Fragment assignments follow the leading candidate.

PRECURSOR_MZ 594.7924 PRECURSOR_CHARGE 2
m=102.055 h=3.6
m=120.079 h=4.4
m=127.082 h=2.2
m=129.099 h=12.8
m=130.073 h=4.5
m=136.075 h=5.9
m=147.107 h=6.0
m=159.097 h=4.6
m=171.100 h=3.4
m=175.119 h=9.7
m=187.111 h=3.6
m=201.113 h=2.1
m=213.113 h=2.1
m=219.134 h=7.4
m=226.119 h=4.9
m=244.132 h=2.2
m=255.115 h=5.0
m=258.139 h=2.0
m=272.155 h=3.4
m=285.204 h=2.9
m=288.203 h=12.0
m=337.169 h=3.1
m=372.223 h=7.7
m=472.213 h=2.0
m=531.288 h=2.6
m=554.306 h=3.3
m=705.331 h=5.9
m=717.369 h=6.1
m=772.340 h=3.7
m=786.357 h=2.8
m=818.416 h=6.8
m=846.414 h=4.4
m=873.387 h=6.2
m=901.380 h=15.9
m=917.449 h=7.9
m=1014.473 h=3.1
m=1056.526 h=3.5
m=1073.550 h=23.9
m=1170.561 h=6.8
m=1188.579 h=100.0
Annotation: 102.055 [imm. E] | 175.119 [y_1+] | 288.203 [y_2+] | 472.213 [b_4+] | 531.288 [y_4+] | 717.369 [y_5+] | 772.340 [b_6+] | 846.414 [y_6+] | 873.387 [a_7+] | 901.380 [b_7+] | 917.449 [y_7+] | 1014.473 [b_8+] | 1056.526 [y_8-NH3+] | 1073.550 [y_8+] | 1188.579 [parent+]
Proposed peptide: DRAEWNEIR
ID confidence: 99%
PTMs: none
Bond coverage: 8 of 8

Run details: Enzyme: trypsin.